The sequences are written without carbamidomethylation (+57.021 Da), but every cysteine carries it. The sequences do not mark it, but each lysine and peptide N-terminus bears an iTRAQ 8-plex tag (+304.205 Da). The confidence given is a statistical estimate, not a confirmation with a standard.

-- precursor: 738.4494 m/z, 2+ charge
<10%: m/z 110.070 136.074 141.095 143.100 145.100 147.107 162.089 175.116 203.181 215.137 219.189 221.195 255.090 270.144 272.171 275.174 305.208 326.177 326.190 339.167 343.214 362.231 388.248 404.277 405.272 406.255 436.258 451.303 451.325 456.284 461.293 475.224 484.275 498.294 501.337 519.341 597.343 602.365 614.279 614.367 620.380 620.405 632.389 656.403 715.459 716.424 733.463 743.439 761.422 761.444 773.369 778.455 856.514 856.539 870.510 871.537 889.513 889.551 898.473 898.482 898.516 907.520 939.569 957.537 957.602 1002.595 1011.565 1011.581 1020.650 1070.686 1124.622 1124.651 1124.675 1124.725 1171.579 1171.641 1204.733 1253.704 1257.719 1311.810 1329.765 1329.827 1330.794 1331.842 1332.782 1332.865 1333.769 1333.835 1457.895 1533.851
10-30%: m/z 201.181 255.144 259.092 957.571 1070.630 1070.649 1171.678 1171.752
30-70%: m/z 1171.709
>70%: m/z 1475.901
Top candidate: TLTLSSLIAPR, weak; else TITLSSLIAPR, weak
These differ only by I and L, which have the same mass.
Precursor neutral mass: 1474.884 Da
Marked peaks, taking the likeliest candidate: y1 175.116 | y2-NH3 255.144 | y2 272.171 | whole tag 305.208 | y3-NH3 326.177 | y3 343.214 | b1 406.255 | y4 456.284 | b2-H2O 501.337 | b2 519.341 | b3-H2O 602.365 | b3 620.380 | y6 656.403 | b4-H2O 715.459 | b4 733.463 | y7 743.439 | y8 856.514 | b6-H2O 889.513 | b6 907.520 | y9-H2O 939.569 | y9 957.571 | b7-H2O 1002.595 | y10 1070.649 | b9 1204.733 | precursor 1475.901

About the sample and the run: The sample originates from Arachis hypogaea. Sample details: run type: fraction series; material: shell; extract: high-pH reversed-phase peptide fraction; itraq channels: mixed treatment conditions. Peptides were produced with trypsin as the protease. Note that the instrument was TripleTOF 5600.